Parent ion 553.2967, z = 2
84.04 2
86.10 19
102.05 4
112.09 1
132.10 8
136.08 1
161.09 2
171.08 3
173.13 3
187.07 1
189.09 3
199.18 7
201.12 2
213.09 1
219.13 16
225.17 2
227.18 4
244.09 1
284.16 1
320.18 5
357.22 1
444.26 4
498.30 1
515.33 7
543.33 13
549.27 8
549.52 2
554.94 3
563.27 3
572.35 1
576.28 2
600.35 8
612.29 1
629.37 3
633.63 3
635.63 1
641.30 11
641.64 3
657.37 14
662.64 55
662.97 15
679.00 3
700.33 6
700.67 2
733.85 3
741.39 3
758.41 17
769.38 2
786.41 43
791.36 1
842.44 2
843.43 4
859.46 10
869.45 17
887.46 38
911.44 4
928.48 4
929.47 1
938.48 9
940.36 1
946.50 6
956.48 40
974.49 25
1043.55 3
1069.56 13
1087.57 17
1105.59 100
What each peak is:
132.10 y1 +L
219.13 y2 +S
320.18 y3 +T
563.27 y6 +GGE
357.22 b3 +RLS
444.26 b4 +S
543.33 b5 +V
600.35 b6 +G
657.37 b7 +G
786.41 b8 +E
887.46 b9 +T
974.49 b10 +S
201.12 y2-H2O
769.38 b8-NH3
869.45 b9-H2O
956.48 b10-H2O
515.33 a5
572.35 a6
629.37 a7
758.41 a8
859.46 a9
946.50 a10
1105.59 precursor
161.09 TS-CO internal
171.08 TS-H2O internal
187.07 GE internal
189.09 TS internal
244.09 GGE internal
84.04 imm(E-H2O)
86.10 imm(L/I)
102.05 imm(E)
112.09 imm(R-NH3)
Best candidate: RLSSVGGETSL
Estimated confidence: 99%
Modified residues: none; Elemental formula: C45H80N14O18; Calculated mass: 1104.5775 Da; Error: +1.2 ppm; Explained intensity: 67%; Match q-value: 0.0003; Species: Homo sapiens; Neutral mass: 1104.579 Da; Order not shown by the fragments: R1-S3

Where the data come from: Sample: Homo sapiens. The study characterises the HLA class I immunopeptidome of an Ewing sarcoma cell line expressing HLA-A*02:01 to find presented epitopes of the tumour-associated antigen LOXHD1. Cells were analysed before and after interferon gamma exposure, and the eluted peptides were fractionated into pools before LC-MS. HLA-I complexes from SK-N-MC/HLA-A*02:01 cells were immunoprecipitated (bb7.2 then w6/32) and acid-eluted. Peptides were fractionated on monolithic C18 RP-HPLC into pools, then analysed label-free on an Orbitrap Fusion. Recorded for this sample: run type: fraction series; strain: SK-N-MC expressing HLA-A*02:01; material: cells; health: Ewing sarcoma; treatment: untreated; extract: HLA class I peptides (bb7.2 immunoprecipitation); fraction: 5. The peptides were analyzed without enzymatic digestion. These spectra were measured on Orbitrap Fusion.